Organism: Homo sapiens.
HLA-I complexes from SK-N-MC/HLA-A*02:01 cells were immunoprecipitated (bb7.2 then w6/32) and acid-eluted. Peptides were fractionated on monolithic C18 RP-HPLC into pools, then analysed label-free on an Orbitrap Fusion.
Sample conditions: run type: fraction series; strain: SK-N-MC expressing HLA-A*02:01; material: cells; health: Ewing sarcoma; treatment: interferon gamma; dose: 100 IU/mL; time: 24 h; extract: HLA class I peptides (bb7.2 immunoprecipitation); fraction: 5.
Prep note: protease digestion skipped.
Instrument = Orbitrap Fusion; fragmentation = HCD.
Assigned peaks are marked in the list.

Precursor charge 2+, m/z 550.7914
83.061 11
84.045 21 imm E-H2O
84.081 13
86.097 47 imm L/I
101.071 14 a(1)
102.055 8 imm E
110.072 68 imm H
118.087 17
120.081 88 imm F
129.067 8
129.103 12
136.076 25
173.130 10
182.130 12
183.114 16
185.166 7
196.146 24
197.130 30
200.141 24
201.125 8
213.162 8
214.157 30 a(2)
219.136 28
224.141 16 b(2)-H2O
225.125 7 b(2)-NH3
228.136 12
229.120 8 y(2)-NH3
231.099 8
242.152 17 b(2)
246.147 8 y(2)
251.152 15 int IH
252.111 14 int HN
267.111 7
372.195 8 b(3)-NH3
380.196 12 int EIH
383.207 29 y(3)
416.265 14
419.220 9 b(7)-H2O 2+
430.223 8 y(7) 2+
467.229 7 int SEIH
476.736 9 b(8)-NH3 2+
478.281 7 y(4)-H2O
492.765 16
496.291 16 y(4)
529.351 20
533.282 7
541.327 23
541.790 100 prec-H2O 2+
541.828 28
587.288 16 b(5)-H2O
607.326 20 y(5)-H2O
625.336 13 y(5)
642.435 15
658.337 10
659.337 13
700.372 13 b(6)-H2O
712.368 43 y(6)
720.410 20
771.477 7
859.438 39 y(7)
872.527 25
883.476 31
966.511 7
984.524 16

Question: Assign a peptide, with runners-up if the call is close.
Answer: QLFSEIHNL, 99%
Further peaks fit a co-eluting peptide: QVTELLQRL, 2+, precursor 550.33. Ions: b(2) = 228.136 | y(3) = 416.265 | y(4) = 529.351 | y(5) = 642.435 | y(6) = 771.477 | y(7) = 872.527